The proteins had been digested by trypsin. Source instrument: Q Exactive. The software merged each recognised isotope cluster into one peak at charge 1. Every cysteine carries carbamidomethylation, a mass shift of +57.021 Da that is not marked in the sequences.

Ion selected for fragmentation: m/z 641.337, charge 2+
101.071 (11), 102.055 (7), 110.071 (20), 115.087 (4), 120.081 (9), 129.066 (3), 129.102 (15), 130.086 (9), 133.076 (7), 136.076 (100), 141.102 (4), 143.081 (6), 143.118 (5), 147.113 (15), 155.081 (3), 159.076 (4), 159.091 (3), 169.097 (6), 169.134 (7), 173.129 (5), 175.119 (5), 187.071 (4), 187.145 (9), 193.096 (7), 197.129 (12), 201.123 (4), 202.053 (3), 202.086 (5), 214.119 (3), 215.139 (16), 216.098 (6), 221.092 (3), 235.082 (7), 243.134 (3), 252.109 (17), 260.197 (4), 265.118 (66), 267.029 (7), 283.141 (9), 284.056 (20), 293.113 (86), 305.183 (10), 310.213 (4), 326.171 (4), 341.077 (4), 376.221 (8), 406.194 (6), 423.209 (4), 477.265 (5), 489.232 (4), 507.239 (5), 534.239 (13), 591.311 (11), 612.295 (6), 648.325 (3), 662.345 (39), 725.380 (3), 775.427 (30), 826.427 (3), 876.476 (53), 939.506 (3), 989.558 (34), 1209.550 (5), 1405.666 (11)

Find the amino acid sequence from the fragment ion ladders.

The precursor ion (m/z 641.337, charge 2+) has a neutral mass of 1280.659 Da.

y ladder (C-terminus first), start = water + proton (19.018):
y1 147.113: +128.095 = K
y3 305.183: +158.070 = a gap that could be A + S, or G + T
y4 376.221: +71.038 = A
y5 477.265: +101.044 = T
y6 591.311: +114.046 = N
y7 662.345: +71.034 = A
y8 775.427: +113.082 = L/I
y9 876.476: +101.049 = T
y10 989.558: +113.082 = L/I
Spacing between the final y ion and MH+: 292.11 = a gap that could be E + Y

b-ion series, N-terminus onward, starting at 1.007 (a proton):
b2 293.113: +292.106 = a gap that could be E + Y
b3 406.194: +113.081 = L/I
b4 507.239: +101.045 = T

Combined: (292.106 Da)LTLANTA(158.070 Da)K. These steps give only the mass of each gap. I and L are not distinguished.

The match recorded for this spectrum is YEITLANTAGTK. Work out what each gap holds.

- YE: calculated 292.106, observed 292.106
- GT: calculated 158.069, observed 158.070
The peptide's calculated mass is 1280.661 Da.

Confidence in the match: confident, 99%
Fragment annotation: 147.113 = y1 | 305.183 = y3 | 376.221 = y4 | 477.265 = y5 | 591.311 = y6 | 662.345 = y7 | 775.427 = y8 | 876.476 = y9 | 989.558 = y10 | 293.113 = b2 | 406.194 = b3 | 507.239 = b4 | 129.102 = y1-H2O | 130.086 = y1-NH3 | 489.232 = b4-H2O | 265.118 = a2 | 101.071 = int. AG-CO | 129.066 = int. AG | 159.076 = int. GT | 187.145 = int. IT-CO | 197.129 = int. IT-H2O | 215.139 = int. IT | 216.098 = int. NT | 243.134 = int. EI | 102.055 = immonium E | 136.076 = immonium Y